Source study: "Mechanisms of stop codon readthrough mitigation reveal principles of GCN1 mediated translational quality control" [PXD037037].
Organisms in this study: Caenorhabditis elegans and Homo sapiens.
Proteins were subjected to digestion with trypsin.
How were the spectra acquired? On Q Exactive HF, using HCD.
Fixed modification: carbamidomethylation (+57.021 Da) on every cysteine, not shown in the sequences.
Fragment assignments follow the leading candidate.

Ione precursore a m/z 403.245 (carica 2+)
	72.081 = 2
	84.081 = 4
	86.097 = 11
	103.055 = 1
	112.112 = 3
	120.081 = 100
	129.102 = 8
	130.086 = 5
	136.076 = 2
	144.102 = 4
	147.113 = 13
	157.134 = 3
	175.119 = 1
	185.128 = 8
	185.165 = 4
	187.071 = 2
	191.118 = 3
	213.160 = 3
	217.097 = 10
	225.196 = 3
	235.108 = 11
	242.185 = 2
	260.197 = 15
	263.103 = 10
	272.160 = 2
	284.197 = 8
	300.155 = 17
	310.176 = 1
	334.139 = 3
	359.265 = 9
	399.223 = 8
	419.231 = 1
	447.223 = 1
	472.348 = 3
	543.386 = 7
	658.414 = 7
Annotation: 147.113 is y1; 260.197 is y2; 359.265 is y3; 472.348 is y4; 543.386 is y5; 658.414 is y6; 263.103 is b2; 334.139 is b3; 447.223 is b4; 129.102 is y1-H2O; 130.086 is y1-NH3; 242.185 is y2-H2O; 235.108 is a2; 419.231 is a4; 157.134 is int(AI-CO); 185.128 is int(AI); 185.165 is int(IV-CO); 187.071 is int(N[Deamidated]A); 213.160 is int(IV); 284.197 is int(AIV); 300.155 is int(N[Deamidated]AI); 399.223 is int(N[Deamidated]AIV); 72.081 is Imm-V; 84.081 is Imm-K-NH3; 86.097 is Imm-L/I; 120.081 is Imm-F
Potential peptides: {"FN[Deamidated]AIVLK": "confident, 99%"}
Chemical formula: C39H64N8O10; Order not shown by the fragments: none